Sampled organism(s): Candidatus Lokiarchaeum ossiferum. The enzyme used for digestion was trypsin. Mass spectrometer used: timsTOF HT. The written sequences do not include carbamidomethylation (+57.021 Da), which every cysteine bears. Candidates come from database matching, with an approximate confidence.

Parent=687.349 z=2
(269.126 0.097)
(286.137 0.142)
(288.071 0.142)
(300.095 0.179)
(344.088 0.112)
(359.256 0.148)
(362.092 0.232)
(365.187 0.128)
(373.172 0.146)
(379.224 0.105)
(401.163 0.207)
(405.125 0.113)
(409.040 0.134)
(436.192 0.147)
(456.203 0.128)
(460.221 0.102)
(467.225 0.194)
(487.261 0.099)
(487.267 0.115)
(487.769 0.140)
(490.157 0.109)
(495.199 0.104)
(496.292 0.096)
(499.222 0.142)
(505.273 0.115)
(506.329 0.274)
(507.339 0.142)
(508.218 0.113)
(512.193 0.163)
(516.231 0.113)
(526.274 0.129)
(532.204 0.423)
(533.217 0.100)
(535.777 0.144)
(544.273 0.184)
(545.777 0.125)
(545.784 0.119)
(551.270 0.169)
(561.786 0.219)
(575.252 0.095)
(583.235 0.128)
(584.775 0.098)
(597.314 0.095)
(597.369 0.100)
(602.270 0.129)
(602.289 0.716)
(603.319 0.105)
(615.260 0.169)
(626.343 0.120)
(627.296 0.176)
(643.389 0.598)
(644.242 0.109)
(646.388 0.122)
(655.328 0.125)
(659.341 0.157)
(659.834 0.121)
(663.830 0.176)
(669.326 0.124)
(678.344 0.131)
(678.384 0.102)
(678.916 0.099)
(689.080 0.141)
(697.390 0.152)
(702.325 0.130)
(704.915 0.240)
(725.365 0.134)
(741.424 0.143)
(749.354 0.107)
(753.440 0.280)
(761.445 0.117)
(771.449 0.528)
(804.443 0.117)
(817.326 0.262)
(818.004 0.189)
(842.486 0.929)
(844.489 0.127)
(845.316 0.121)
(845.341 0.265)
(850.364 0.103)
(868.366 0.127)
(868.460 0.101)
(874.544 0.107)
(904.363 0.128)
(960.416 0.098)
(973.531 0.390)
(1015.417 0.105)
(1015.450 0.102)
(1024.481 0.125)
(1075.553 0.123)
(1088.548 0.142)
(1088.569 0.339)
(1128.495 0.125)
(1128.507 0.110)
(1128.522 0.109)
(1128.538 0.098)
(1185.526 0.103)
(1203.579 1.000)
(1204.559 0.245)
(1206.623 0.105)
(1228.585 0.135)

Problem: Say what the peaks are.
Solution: {"b3": 286.14, "a4": 373.17, "b4": 401.16, "y8^2": 487.27, "y8^2 M+1": 487.77, "b9-18^2": 499.22, "y4": 506.33, "b9^2": 508.22, "internal QHFL": 526.27, "b5": 532.20, "y9-18^2": 535.78, "y10^2": 602.29, "y5": 643.39, "precursor-18^2": 678.34, "y6": 771.45, "y7": 842.49, "b8-18": 850.36, "b8": 868.37, "y8": 973.53, "b9": 1015.42, "y9": 1088.55, "b10": 1128.52, "y10": 1203.58}

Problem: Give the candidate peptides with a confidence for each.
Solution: GIDDMAQHFLVK
Confidence: near certain

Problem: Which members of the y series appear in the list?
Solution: y4, y5, y6, y7, y8, y9 and y10.